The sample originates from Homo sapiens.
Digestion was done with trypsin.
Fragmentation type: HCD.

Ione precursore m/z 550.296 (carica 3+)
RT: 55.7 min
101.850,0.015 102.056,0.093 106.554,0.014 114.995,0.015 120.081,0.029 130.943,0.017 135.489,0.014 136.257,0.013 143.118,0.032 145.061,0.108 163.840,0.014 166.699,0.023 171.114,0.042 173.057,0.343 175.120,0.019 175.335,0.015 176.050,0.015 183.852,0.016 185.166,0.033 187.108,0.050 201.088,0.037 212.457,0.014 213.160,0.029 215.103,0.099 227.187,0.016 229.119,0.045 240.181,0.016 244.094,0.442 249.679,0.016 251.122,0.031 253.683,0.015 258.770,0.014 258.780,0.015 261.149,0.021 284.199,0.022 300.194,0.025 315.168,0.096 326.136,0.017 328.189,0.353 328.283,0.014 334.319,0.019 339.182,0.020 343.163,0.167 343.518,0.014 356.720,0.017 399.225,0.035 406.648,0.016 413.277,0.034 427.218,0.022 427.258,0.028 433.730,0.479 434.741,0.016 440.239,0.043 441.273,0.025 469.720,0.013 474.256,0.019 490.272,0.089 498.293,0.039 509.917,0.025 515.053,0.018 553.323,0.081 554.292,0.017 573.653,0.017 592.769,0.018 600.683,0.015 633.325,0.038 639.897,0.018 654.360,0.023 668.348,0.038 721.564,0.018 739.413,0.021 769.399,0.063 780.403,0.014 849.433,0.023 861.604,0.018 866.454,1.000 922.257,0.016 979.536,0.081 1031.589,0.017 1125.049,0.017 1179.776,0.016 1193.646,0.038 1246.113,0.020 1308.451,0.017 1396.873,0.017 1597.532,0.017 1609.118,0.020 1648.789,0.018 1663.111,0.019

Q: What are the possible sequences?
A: [Carbamyl]-EAVLDVIPTDIHQR
Reliability: almost certain

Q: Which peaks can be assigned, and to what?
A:
- 175.120: y1
- 440.239: y3
- 553.323: y4
- 668.348: y5
- 769.399: y6
- 866.454: y7
- 433.730: y7^2+
- 979.536: y8
- 490.272: y8^2+
- 173.057: b1
- 244.094: b2
- 343.163: b3
- 849.433: y7-17
- 145.061: a1
- 315.168: a3
- 143.118: int AV-28
- 171.114: int AV
- 185.166: int VL-28
- 187.108: int DV-28
- 213.160: int VL
- 215.103: int DV
- 229.119: int LD
- 284.199: int AVL
- 328.189: int VLD
- 399.225: int AVLD
- 427.218: int IPTD
- 427.258: int VLDV
- 441.273: int LDVI
- 102.056: imm. E

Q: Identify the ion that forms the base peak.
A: m/z 866.454 corresponds to y7, i.e. the last 7 residues (PTDIHQR), charge 1+.